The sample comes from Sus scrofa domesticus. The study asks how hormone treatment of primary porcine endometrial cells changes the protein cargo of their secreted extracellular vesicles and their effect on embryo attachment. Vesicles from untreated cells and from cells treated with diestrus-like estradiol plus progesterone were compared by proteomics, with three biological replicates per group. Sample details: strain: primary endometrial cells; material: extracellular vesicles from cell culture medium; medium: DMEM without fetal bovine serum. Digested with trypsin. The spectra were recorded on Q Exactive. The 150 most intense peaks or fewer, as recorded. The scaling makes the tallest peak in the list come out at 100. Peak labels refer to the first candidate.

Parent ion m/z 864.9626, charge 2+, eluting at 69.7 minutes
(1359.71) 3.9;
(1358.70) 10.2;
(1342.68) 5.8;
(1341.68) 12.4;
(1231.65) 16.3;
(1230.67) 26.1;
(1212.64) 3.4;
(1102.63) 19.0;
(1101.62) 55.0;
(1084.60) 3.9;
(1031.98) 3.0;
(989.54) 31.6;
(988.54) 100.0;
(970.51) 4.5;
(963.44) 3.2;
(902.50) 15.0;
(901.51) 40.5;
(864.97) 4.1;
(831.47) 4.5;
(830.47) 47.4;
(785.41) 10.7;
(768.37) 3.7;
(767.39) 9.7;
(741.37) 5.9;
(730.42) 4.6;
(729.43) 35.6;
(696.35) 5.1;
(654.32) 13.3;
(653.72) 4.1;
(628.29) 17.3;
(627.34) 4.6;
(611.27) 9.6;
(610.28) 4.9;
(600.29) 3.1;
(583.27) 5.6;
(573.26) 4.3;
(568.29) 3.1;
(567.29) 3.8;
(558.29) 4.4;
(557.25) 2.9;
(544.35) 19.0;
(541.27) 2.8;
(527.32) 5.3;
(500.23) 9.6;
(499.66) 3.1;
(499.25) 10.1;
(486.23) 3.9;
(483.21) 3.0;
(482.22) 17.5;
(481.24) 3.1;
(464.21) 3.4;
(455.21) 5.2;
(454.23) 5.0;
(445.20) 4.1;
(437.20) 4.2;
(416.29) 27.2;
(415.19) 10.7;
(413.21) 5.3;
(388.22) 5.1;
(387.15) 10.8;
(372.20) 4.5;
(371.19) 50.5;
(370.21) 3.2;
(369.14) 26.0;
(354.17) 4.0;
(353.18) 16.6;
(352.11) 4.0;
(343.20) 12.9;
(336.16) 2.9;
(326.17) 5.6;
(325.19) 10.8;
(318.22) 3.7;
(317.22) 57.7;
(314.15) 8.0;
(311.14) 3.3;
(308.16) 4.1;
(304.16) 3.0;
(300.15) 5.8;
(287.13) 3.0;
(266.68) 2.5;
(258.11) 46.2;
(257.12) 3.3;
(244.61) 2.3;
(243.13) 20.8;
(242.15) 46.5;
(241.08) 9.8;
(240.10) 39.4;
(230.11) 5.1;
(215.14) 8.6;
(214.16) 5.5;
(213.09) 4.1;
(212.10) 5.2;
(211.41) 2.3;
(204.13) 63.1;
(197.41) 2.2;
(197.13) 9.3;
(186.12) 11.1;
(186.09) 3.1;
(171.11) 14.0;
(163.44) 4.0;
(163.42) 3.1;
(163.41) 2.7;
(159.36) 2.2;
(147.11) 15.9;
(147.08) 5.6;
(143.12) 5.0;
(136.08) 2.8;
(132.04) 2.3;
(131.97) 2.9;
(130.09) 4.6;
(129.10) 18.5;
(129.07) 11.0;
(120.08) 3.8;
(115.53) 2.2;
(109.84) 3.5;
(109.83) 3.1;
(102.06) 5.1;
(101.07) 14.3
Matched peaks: 101.07 = a2 | 102.06 = imm(E) | 129.07 = b2 | 129.10 = y1-H2O | 130.09 = y1-NH3 | 143.12 = int. GL-CO | 147.11 = y1 | 171.11 = int. GL | 186.09 = int. GQ | 186.12 = y2-H2O | 204.13 = y2 | 212.10 = int. ATG-H2O | 214.16 = a3 | 215.14 = int. LE-CO | 230.11 = int. ATG | 240.10 = int. EQ-H2O | 242.15 = b3 | 243.13 = int. LE | 257.12 = int. QQ | 258.11 = int. EQ | 287.13 = int. TGQ | 300.15 = int. GLE | 314.15 = int. GQQ | 317.22 = y3 | 318.22 = y3 13C | 343.20 = a4 | 353.18 = b4-H2O | 369.14 = int. EQE-H2O | 371.19 = b4 | 372.20 = b4 13C | 387.15 = int. EQE | 413.21 = int. GQQV | 415.19 = int. TGQQ | 416.29 = y4 | 481.24 = b5-H2O | 482.22 = b5-NH3 | 499.25 = b5 | 527.32 = y5-NH3 | 544.35 = y5 | 600.29 = a6 | 610.28 = b6-H2O | 611.27 = b6-NH3 | 628.29 = b6 | 729.43 = y7 | 730.42 = y7 13C | 830.47 = y8 | 901.51 = y9 | 988.54 = y10 | 989.54 = y10 13C | 1084.60 = y11-NH3 | 1101.62 = y11 | 1102.63 = y11 13C | 1230.67 = y12
Peptide matches:
  AGLEQELSATGQQVLGK: 0.99
Modifications: none; Elemental formula: C73H125N21O27; Calculated monoisotopic mass: 1727.9054 Da; Share of listed intensity explained: 76%